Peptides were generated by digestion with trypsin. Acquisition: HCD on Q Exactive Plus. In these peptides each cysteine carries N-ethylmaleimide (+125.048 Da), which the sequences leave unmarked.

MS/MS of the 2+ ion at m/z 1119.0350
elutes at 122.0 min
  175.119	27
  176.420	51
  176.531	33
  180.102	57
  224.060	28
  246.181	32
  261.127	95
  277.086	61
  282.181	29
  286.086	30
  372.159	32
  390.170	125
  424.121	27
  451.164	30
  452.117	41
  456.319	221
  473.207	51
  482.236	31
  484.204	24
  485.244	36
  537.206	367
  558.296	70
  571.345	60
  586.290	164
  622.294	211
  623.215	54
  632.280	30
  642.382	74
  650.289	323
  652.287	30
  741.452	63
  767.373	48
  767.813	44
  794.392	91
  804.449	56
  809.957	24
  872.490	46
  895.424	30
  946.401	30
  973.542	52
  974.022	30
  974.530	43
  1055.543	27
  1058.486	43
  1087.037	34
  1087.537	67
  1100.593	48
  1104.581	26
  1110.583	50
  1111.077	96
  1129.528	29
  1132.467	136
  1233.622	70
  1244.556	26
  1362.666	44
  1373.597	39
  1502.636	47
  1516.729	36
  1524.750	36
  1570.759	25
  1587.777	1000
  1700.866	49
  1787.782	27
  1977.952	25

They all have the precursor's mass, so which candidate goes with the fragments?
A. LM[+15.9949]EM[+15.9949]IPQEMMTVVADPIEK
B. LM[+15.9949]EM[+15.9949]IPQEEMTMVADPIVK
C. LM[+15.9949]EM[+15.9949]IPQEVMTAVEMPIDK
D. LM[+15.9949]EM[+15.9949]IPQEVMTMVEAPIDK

Candidate B. The b and y ion matches total 9 for A, 17 for B, 9 for C and 9 for D.

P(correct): 99%
Interpreted peaks: y2 246.181; b2 261.127; int. M[+15.9949]E 277.086; b3-H2O 372.159; b3 390.170; int. M[+15.9949]EM[+15.9949] 424.121; y4 456.319; b4-CH4SO 473.207; int. PQEE 484.204; b4 537.206; y5 571.345; b5-CH4SO 586.290; a5 622.294; b5-H2O 632.280; y6 642.382; b5 650.289; y7 741.452; y14^2 794.392; y8 872.490; y9 973.542; precursor-CH4SO^2 1087.037; precursor-CH4SO^2 isotope 1087.537; y10 1104.581; y11 1233.622; y12 1362.666; y14-NH3 1570.759; y14 1587.777; y15 1700.866